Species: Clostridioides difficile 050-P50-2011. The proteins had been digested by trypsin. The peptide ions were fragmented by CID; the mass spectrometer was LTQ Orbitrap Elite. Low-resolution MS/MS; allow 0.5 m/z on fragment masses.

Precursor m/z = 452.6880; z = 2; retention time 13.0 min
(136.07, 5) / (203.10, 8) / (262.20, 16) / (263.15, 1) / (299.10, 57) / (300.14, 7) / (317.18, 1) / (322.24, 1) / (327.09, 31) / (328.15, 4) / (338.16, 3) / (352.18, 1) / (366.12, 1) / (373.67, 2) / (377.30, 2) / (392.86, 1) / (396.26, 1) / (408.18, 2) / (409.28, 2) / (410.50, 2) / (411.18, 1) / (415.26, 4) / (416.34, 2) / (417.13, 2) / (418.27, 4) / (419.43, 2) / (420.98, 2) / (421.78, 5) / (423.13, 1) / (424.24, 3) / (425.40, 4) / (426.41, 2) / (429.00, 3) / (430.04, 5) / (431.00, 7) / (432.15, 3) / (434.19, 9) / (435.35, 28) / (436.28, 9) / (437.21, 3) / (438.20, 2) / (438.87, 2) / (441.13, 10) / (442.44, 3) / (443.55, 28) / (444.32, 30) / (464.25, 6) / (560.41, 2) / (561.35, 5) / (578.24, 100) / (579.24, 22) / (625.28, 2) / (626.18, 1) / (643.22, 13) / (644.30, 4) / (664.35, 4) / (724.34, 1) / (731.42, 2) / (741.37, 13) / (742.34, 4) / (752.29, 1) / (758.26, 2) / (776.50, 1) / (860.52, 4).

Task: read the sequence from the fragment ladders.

Converting the precursor at m/z 452.6880 (2+) to neutral mass gives 903.361 Da.

Reading from the C-terminal end, the y series starts at water plus a proton (19.018):
y2 262.20: +243.18 = maybe D + K/Q, or E + N, or G + W, or R + S; order not shown
y4 464.25: +202.05 = maybe A + M, or C + V, or D + S, or T + T; order not shown
y5 578.24: +113.99 = N
y6 741.37: +163.13 = Y
What is left from the last y ion to MH+: 163.00 = Y

With a proton (1.007) as the starting point, the b ladder from the N-terminus reads:
b2 327.09: +326.08 = perhaps Y + Y
b3 441.13: +114.04 = N
b5 643.22: +202.09 = maybe A + M, or C + V, or D + S, or T + T; order not shown
b6 758.26: +115.04 = D
From the last b ion to the whole peptide (MH+, less water): 128.10 = K/Q

Partial sequence: YYN[202.09]D(K/Q).

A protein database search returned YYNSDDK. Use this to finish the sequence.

- SD: calculated 202.059, observed 202.09
The peptide's calculated mass is 903.361 Da.

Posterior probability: 0.99
Peak assignments: 262.20 y2, 299.10 a2, 327.09 b2, 424.24 b3-NH3, 441.13 b3, 443.55 prec-H2O²⁺, 464.25 y4, 578.24 y5, 579.24 y5 13C, 643.22 b5, 644.30 b5 13C, 741.37 y6, 742.34 y6 13C, 758.26 b6